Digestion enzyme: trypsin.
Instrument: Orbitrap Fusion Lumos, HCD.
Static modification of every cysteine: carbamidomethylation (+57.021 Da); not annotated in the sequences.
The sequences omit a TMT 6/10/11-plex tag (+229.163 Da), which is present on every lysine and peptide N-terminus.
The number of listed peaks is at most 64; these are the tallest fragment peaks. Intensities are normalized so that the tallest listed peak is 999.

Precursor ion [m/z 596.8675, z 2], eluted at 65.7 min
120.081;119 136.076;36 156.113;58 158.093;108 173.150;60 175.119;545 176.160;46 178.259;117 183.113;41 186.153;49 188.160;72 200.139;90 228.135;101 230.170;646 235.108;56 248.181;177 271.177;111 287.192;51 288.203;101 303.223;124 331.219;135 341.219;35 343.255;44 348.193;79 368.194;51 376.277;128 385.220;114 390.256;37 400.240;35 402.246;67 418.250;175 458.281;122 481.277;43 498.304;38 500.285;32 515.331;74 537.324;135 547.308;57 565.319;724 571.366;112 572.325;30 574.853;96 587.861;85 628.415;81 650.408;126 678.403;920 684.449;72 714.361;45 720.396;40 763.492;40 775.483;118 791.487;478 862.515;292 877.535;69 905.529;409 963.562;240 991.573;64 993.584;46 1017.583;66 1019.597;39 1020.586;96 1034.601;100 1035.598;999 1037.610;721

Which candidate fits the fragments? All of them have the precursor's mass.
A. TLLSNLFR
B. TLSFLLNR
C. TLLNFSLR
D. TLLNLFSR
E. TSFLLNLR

Chosen: E (TSFLLNLR). How many b and y ions match? 3 for A, 7 for B, 5 for C, 3 for D and 13 for E.

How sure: 99%
Fragment matches: 175.119 y1 +R; 288.203 y2 +L; 402.246 y3 +N; 515.331 y4 +L; 628.415 y5 +L; 775.483 y6 +F; 862.515 y7 +S; 331.219 b1 +T; 418.250 b2 +S; 565.319 b3 +F; 678.403 b4 +L; 791.487 b5 +L; 905.529 b6 +N; 158.093 y1-17; 271.177 y2-17; 385.220 y3-17; 498.304 y4-17; 400.240 b2-18; 547.308 b3-18; 303.223 a1; 390.256 a2; 537.324 a3; 650.408 a4; 763.492 a5; 877.535 a6; 587.861 precursor-18(2+); 200.139 int LN-28; 228.135 int LN; 235.108 int SF; 341.219 int LLN; 348.193 int SFL; 120.081 immonium F; 230.170 intact tag